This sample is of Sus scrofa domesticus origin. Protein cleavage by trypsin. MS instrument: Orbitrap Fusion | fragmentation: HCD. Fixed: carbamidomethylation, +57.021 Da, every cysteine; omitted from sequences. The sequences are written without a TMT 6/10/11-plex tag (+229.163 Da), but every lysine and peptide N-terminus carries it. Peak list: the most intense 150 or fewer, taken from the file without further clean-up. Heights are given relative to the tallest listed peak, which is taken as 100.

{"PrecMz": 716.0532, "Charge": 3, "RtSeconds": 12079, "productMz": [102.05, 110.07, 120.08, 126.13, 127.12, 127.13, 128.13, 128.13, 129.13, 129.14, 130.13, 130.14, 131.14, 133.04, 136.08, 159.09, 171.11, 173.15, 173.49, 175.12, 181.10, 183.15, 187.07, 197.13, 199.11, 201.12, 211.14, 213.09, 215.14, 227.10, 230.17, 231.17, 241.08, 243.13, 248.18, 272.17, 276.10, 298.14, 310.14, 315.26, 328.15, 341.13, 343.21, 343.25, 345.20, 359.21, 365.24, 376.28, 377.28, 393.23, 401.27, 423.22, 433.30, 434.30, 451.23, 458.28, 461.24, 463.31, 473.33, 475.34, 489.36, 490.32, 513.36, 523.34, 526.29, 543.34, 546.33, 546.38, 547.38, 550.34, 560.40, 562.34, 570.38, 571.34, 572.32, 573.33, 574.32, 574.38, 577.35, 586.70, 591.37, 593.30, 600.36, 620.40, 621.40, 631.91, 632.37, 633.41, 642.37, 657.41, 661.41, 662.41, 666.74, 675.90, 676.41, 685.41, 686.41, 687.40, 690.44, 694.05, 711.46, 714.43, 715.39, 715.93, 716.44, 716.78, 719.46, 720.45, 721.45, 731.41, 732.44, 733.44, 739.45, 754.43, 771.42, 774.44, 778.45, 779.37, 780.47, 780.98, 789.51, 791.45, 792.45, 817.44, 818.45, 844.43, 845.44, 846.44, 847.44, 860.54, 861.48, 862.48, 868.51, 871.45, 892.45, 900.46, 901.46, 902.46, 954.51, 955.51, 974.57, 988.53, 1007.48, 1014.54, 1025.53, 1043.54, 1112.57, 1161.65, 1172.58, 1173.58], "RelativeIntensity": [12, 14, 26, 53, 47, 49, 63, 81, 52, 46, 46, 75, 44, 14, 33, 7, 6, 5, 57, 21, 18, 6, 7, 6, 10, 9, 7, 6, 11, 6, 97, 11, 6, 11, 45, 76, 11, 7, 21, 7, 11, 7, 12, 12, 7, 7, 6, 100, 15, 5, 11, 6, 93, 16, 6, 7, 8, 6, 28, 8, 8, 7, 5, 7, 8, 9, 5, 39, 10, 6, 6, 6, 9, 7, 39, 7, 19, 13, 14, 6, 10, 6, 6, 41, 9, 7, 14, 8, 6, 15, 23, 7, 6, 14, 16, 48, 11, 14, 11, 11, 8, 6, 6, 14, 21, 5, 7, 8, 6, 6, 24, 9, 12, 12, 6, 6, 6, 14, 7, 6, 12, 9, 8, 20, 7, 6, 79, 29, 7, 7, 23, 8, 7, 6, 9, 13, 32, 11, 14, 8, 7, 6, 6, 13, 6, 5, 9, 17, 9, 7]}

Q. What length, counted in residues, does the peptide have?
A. 15 residues in total.

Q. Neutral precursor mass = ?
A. 2145.138 Da, obtained as 3 × (m/z − 1.00728).

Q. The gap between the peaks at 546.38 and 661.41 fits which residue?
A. For a gap of 115.03, the match is aspartate (D), with residue mass 115.03.

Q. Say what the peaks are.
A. y1 at 376.28, y2 at 433.30, y3 at 546.38, y4 at 661.41, y5 at 732.44, y7 at 974.57, b1 at 345.20, b2 at 458.28, b3 at 572.32, b4 at 685.41, b5 at 845.44, b7 at 1043.54, b8 at 1172.58, y5-H2O at 714.43, b7-H2O at 1025.53, a4 at 657.41, a5 at 817.44, internal PTE-H2O at 310.14, internal PTE at 328.15, immonium E at 102.05, immonium C(cam) at 133.04, cleaved tag at 230.17, tag reporter at 126.13, tag reporter at 127.12, tag reporter at 127.13, tag reporter at 128.13, tag reporter at 128.13, tag reporter at 129.13, tag reporter at 129.14, tag reporter at 130.13, tag reporter at 130.14, tag reporter at 131.14, cleaved tag M+1 at 231.17, y1 M+1 at 377.28, y2 M+1 at 434.30, y3 M+1 at 547.38, b3 M+1 at 573.33, y4 M+1 at 662.41, b4 M+1 at 686.41, y5 M+1 at 733.44, a5 M+1 at 818.45, b5 M+1 at 846.44, b5 M+2 at 847.44, b8 M+1 at 1173.58

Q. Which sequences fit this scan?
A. DLNLCPTELEADLGK (confident)